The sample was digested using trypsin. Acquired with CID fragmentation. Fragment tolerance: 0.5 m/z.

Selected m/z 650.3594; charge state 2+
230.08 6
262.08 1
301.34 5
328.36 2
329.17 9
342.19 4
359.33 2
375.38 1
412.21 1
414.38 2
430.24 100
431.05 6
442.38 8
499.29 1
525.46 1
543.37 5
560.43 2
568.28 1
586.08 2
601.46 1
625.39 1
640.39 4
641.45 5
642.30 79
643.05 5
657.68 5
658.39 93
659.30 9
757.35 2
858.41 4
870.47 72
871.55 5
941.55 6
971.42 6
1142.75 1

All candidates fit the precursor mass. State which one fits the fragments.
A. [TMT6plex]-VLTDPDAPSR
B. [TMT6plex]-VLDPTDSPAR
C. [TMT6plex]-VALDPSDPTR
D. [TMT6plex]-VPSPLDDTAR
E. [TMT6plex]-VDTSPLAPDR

[TMT6plex]-VLTDPDAPSR, option A. Matched b and y ions by option: 13 for A, 6 for B, 2 for C, 2 for D and 2 for E.

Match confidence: 99%
Fragment annotation: {"y3": 359.33, "y4": 430.24, "y6": 642.30, "y8": 858.41, "y9": 971.42, "b1": 329.17, "b2": 442.38, "b3": 543.37, "b4": 658.39, "b6": 870.47, "b7": 941.55, "y3-NH3": 342.19, "b4-H2O": 640.39, "a1": 301.34, "y4 isotope": 431.05, "b4 isotope": 659.30, "b6 isotope": 871.55}